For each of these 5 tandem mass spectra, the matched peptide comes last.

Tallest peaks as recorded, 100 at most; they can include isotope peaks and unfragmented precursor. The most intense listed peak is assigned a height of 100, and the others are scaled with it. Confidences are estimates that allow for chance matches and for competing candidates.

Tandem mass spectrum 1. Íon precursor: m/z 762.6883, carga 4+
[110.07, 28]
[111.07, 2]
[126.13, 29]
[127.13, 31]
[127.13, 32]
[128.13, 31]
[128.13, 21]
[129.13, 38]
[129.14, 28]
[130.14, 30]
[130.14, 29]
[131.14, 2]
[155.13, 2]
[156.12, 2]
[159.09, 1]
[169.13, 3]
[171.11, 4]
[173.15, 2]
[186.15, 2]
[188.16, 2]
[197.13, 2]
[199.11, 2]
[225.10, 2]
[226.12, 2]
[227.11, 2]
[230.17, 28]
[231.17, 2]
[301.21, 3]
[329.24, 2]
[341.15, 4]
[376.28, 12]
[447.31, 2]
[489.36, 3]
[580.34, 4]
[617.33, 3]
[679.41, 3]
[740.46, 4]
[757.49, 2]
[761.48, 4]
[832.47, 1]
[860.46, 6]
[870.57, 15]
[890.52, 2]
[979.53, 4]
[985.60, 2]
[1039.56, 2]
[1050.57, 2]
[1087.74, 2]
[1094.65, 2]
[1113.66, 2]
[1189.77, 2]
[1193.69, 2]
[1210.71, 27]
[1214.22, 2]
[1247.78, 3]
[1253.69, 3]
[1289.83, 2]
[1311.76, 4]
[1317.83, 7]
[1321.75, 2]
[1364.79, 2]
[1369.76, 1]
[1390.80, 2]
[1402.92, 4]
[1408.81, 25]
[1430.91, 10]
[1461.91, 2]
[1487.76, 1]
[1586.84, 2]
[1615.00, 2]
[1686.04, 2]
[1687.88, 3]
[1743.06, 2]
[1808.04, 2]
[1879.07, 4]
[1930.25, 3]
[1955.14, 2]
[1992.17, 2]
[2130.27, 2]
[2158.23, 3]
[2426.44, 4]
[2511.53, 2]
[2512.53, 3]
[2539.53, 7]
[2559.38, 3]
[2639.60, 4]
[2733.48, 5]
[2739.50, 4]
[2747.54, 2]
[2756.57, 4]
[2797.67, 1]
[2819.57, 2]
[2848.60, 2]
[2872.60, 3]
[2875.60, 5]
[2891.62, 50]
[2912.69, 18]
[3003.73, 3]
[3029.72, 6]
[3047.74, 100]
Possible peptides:
1. [+229.1629]-AC[+57.0215]GVSRPVIAC[+57.0215]SVTIK[+229.1629]EGSQLK[+229.1629] (0.90)
Mods: a TMT 6/10/11-plex tag on the N-terminus, carbamidomethylation on C2, carbamidomethylation on C11, a TMT 6/10/11-plex tag on K16 and a TMT 6/10/11-plex tag on K22
Error: +0.0 ppm
Share of listed intensity explained: 58%
Precursor neutral mass: 3046.724 Da
Ion assignments: 126.13 reporter, 127.13 reporter, 127.13 reporter, 128.13 reporter, 128.13 reporter, 129.13 reporter, 129.14 reporter, 130.14 reporter, 130.14 reporter, 131.14 reporter, 230.17 cleaved tag, 231.17 cleaved tag isotope, 301.21 b1+, 376.28 y1+, 489.36 y2+, 617.33 b4+, 832.47 a6+, 860.46 b6+, 890.52 y6+, 1039.56 b8-NH3+, 1094.65 y16++, 1247.78 y7+, 1461.91 y9+, 1487.76 b12+, 1586.84 b13+, 1687.88 b14+, 1808.04 y12+, 1879.07 y13+, 1992.17 y14+, 2158.23 b16+, 2559.38 b20+, 2747.54 y21+, 3047.74 precursor+

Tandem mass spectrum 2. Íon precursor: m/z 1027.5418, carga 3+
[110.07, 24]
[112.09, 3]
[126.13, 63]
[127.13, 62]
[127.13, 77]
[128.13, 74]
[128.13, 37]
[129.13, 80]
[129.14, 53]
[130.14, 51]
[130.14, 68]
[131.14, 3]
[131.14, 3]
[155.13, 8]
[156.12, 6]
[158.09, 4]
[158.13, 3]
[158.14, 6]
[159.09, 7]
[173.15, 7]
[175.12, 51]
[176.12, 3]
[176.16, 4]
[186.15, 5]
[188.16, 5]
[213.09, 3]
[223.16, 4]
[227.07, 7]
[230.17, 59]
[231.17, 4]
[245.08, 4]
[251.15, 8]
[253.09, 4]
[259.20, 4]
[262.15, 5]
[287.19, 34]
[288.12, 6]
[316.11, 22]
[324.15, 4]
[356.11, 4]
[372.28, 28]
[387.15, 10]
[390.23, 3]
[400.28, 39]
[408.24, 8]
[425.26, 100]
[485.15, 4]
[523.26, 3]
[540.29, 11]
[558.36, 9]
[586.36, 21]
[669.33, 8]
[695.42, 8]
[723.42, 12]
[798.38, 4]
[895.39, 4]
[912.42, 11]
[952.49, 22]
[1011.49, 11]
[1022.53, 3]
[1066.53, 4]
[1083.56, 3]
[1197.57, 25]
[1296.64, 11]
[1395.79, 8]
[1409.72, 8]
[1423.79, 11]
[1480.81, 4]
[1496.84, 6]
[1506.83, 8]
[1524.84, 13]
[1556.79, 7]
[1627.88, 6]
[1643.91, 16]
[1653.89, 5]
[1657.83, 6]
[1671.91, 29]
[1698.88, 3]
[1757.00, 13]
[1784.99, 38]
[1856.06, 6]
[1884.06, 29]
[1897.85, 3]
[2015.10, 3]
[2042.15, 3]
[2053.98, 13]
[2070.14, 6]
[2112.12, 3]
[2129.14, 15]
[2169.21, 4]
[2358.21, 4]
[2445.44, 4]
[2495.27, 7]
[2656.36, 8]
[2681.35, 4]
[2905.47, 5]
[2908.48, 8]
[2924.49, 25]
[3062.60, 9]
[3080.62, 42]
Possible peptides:
1. [+229.1629]-GIWHNDNK[+229.1629]TFLVWVNEEDHLR (0.99)
Mods: a TMT 6/10/11-plex tag on the N-terminus and a TMT 6/10/11-plex tag on K8
Error: +0.1 ppm
Share of listed intensity explained: 89%
Precursor neutral mass: 3079.604 Da
Ion assignments: 110.07 imm H, 112.09 imm R-NH3, 126.13 reporter, 127.13 reporter, 127.13 reporter, 128.13 reporter, 128.13 reporter, 129.13 reporter, 129.14 reporter, 130.14 reporter, 130.14 reporter, 131.14 reporter, 131.14 reporter, 158.09 y1-NH3+, 159.09 imm W, 175.12 y1+, 176.12 y1+ isotope, 223.16 int HL-CO, 227.07 int ED-H2O, 230.17 cleaved tag, 231.17 cleaved tag isotope, 245.08 int ED, 251.15 int HL, 253.09 int DH, 259.20 a1+, 287.19 b1+, 324.15 int WH, 372.28 a2+, 400.28 b2+, 408.24 y3-NH3+, 425.26 y3+, 523.26 y4-NH3+, 540.29 y4+, 558.36 a3+, 586.36 b3+, 669.33 y5+, 695.42 a4+, 723.42 b4+, 798.38 y6+, 895.39 y7-NH3+, 912.42 y7+, 952.49 b6+, 1011.49 y8+, 1066.53 b7+, 1197.57 y9+, 1296.64 y10+, 1395.79 a8+, 1409.72 y11+, 1423.79 b8+, 1496.84 a9+, 1506.83 b9-H2O+, 1524.84 b9+, 1556.79 y12+, 1643.91 a10+, 1653.89 b10-H2O+, 1657.83 y13+, 1671.91 b10+, 1757.00 a11+, 1784.99 b11+, 1856.06 a12+, 1884.06 b12+, 2015.10 y14+, 2042.15 a13+, 2070.14 b13+, 2112.12 y15-NH3+, 2129.14 y15+, 2169.21 b14+, 2358.21 y17+, 2495.27 y18+, 2656.36 b18+, 2681.35 y19+, 3080.62 precursor+

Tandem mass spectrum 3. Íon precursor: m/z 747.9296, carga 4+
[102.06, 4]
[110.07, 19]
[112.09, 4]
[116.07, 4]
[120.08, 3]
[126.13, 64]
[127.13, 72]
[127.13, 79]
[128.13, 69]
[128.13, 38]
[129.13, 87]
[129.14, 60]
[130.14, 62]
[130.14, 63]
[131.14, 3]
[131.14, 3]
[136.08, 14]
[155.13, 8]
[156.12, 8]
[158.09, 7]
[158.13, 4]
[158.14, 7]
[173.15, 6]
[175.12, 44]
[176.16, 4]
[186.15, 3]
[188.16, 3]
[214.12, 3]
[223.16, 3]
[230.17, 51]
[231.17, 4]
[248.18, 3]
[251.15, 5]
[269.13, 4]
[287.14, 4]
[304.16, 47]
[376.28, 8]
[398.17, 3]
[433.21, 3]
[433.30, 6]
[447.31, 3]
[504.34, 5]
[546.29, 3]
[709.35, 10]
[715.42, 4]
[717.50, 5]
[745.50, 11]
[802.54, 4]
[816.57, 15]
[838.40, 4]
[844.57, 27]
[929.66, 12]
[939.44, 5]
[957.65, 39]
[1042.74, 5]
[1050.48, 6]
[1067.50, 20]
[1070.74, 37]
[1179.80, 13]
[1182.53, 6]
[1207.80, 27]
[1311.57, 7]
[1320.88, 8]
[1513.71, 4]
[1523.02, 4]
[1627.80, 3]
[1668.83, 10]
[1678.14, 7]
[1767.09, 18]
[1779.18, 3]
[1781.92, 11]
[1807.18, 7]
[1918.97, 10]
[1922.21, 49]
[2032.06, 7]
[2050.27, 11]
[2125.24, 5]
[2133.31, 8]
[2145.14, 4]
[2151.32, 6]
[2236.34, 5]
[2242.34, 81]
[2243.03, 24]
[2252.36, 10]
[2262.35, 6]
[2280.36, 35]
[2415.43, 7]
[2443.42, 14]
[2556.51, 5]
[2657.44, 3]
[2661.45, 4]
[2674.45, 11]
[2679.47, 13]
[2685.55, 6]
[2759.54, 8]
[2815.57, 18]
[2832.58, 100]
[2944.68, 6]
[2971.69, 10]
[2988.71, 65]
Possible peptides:
1. [+229.1629]-GTK[+229.1629]VILHLK[+229.1629]EDQTEYLEER (0.99)
Mods: a TMT 6/10/11-plex tag on the N-terminus, a TMT 6/10/11-plex tag on K3 and a TMT 6/10/11-plex tag on K9
Error: -0.2 ppm
Share of listed intensity explained: 77%
Precursor neutral mass: 2987.689 Da
Ion assignments: 102.06 imm E, 110.07 imm H, 112.09 imm R-NH3, 126.13 reporter, 127.13 reporter, 127.13 reporter, 128.13 reporter, 128.13 reporter, 129.13 reporter, 129.14 reporter, 130.14 reporter, 130.14 reporter, 131.14 reporter, 131.14 reporter, 136.08 imm Y, 158.09 y1-NH3+, 175.12 y1+, 223.16 int LH-CO, 230.17 cleaved tag, 231.17 cleaved tag isotope, 251.15 int LH, 287.14 y2-NH3+, 304.16 y2+, 433.21 y3+, 546.29 y4+, 709.35 y5+, 715.42 int LK[+229.1629]ED, 717.50 a3+, 745.50 b3+, 816.57 a4+, 838.40 y6+, 844.57 b4+, 929.66 a5+, 939.44 y7+, 957.65 b5+, 1042.74 a6+, 1050.48 y8-NH3+, 1067.50 y8+, 1070.74 b6+, 1179.80 a7+, 1182.53 y9+, 1207.80 b7+, 1311.57 y10+, 1320.88 b8+, 1668.83 y11+, 1678.14 b9+, 1779.18 a10+, 1781.92 y12+, 1807.18 b10+, 1918.97 y13+, 1922.21 b11+, 2032.06 y14+, 2050.27 b12+, 2133.31 b13-H2O+, 2145.14 y15+, 2151.32 b13+, 2252.36 a14+, 2262.35 b14-H2O+, 2280.36 b14+, 2415.43 a15+, 2443.42 b15+, 2556.51 b16+, 2685.55 b17+, 2988.71 precursor+

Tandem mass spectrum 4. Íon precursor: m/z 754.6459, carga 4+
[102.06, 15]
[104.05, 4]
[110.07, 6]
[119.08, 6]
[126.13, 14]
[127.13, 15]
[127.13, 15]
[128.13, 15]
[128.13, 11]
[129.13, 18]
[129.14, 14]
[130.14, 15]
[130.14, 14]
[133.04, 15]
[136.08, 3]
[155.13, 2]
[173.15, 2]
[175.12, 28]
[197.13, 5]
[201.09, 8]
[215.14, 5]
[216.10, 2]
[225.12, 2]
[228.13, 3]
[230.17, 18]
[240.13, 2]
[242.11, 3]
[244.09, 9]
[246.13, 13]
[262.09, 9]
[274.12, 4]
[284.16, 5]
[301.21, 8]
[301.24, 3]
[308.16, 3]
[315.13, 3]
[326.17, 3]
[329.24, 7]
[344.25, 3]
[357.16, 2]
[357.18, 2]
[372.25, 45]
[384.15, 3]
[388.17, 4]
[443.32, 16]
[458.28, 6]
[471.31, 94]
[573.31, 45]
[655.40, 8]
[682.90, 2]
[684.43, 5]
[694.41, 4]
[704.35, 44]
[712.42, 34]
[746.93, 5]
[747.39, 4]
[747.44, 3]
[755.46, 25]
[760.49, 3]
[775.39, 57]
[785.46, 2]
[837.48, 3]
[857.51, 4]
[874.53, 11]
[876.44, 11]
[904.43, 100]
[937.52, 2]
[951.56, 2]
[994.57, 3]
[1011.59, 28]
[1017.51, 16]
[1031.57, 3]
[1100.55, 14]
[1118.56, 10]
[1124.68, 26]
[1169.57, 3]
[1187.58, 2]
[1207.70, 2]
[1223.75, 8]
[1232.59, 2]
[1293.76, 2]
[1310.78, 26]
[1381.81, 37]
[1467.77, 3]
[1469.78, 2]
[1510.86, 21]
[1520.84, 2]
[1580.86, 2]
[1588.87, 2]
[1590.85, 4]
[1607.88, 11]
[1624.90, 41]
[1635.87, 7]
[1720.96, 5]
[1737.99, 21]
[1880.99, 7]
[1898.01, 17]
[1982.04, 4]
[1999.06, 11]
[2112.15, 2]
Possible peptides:
1. [+229.1629]-VEDMAELTC[+57.0215]LNEASVLHNLK[+229.1629]DR (0.99)
Mods: a TMT 6/10/11-plex tag on the N-terminus, carbamidomethylation on C9 and a TMT 6/10/11-plex tag on K20
Error: -0.9 ppm
Share of listed intensity explained: 73%
Precursor neutral mass: 3014.554 Da
Ion assignments: 102.06 imm E, 104.05 imm M, 110.07 imm H, 126.13 reporter, 127.13 reporter, 127.13 reporter, 128.13 reporter, 128.13 reporter, 129.13 reporter, 129.14 reporter, 130.14 reporter, 130.14 reporter, 133.04 imm C(cam), 175.12 y1+, 197.13 int LT-H2O, 201.09 int AE, 215.14 int LT, 216.10 int NE-CO, 228.13 int LN, 230.17 cleaved tag, 244.09 int NE, 246.13 int C[+57.0215]L-CO, 262.09 int TC[+57.0215], 274.12 int C[+57.0215]L, 301.24 a1+, 315.13 int NEA, 329.24 b1+, 357.18 int LNE, 388.17 int C[+57.0215]LN, 458.28 b2+, 573.31 b3+, 682.90 y10-NH3++, 704.35 b4+, 746.93 y11-H2O++, 747.39 a5+, 760.49 y4+, 775.39 b5+, 857.51 y5-NH3+, 874.53 y5+, 876.44 a6+, 904.43 b6+, 994.57 y6-NH3+, 1011.59 y6+, 1017.51 b7+, 1100.55 b8-H2O+, 1118.56 b8+, 1124.68 y7+, 1223.75 y8+, 1293.76 y9-NH3+, 1310.78 y9+, 1381.81 y10+, 1510.86 y11+, 1607.88 y12-NH3+, 1624.90 y12+, 1720.96 y13-NH3+, 1737.99 y13+, 1880.99 y14-NH3+, 1898.01 y14+, 1982.04 y15-NH3+, 1999.06 y15+, 2112.15 y16+

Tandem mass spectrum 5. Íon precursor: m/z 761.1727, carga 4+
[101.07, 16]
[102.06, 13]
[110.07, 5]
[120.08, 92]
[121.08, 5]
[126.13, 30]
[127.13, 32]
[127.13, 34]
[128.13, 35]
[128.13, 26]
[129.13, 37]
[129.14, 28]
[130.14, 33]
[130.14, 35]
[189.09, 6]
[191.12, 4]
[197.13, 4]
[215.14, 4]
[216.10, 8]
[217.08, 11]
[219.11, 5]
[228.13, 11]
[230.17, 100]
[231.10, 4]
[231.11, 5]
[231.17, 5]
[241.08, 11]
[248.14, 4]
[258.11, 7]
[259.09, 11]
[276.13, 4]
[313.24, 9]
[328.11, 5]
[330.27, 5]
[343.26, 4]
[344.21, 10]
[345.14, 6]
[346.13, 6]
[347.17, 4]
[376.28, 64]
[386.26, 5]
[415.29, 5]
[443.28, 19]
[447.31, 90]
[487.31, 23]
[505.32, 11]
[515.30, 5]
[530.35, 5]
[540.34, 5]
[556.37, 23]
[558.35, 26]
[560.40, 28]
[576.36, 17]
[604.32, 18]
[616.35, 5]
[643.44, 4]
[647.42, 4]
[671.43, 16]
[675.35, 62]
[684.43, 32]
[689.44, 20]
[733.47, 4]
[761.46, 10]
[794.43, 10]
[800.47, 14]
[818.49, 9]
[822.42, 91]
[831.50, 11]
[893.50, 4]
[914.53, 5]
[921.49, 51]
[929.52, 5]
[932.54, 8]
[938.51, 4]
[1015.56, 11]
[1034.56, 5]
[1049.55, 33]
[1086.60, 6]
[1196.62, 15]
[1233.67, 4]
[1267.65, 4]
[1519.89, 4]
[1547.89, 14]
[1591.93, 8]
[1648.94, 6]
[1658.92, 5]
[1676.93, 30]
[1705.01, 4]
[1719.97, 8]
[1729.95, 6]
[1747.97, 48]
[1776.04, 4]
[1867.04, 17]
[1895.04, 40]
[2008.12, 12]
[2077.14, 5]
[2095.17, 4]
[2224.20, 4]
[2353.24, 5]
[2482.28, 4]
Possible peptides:
1. [+229.1629]-NVLQFTEEK[+229.1629]EAFISEEEIAK[+229.1629] (0.99)
Mods: a TMT 6/10/11-plex tag on the N-terminus, a TMT 6/10/11-plex tag on K9 and a TMT 6/10/11-plex tag on K20
Error: +1.3 ppm
Share of listed intensity explained: 72%
Precursor neutral mass: 3040.662 Da
Ion assignments: 101.07 imm Q, 102.06 imm E, 120.08 imm F, 121.08 imm F isotope, 126.13 reporter, 127.13 reporter, 127.13 reporter, 128.13 reporter, 128.13 reporter, 129.13 reporter, 129.14 reporter, 130.14 reporter, 130.14 reporter, 189.09 int SE-CO, 191.12 int AF-CO, 217.08 int SE, 219.11 int AF, 230.17 cleaved tag, 231.10 int TE, 231.17 cleaved tag isotope, 241.08 int EE-H2O, 248.14 int QF-CO, 259.09 int EE, 276.13 int QF, 328.11 int SEE-H2O, 344.21 b1+, 346.13 int SEE, 376.28 y1+, 415.29 a2+, 443.28 b2+, 447.31 y2+, 487.31 int EK[+229.1629], 540.34 int K[+229.1629]EA-H2O, 556.37 b3+, 558.35 int K[+229.1629]EA, 560.40 y3+, 616.35 int EEK[+229.1629], 671.43 y4-H2O+, 684.43 b4+, 689.44 y4+, 800.47 y5-H2O+, 818.49 y5+, 831.50 b5+, 914.53 b6-H2O+, 929.52 y6-H2O+, 932.54 b6+, 1034.56 y7+, 1519.89 a9+, 1547.89 b9+, 1648.94 a10+, 1658.92 b10-H2O+, 1676.93 b10+, 1719.97 a11+, 1729.95 b11-H2O+, 1747.97 b11+, 1867.04 a12+, 1895.04 b12+, 2008.12 b13+, 2077.14 b14-H2O+, 2095.17 b14+, 2224.20 b15+, 2353.24 b16+, 2482.28 b17+

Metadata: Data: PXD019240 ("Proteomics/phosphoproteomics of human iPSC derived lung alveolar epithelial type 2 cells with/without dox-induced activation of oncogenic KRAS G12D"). The origin of the sample is Homo sapiens. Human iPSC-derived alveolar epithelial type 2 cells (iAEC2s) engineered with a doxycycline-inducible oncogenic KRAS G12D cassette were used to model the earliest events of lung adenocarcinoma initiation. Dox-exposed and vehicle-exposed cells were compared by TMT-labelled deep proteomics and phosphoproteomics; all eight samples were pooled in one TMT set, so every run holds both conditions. The enzyme used for digestion was trypsin. The mass spectrometer was Q Exactive HF-X. Processing: isotope clusters collapsed and converted to charge 1; other peaks left as measured.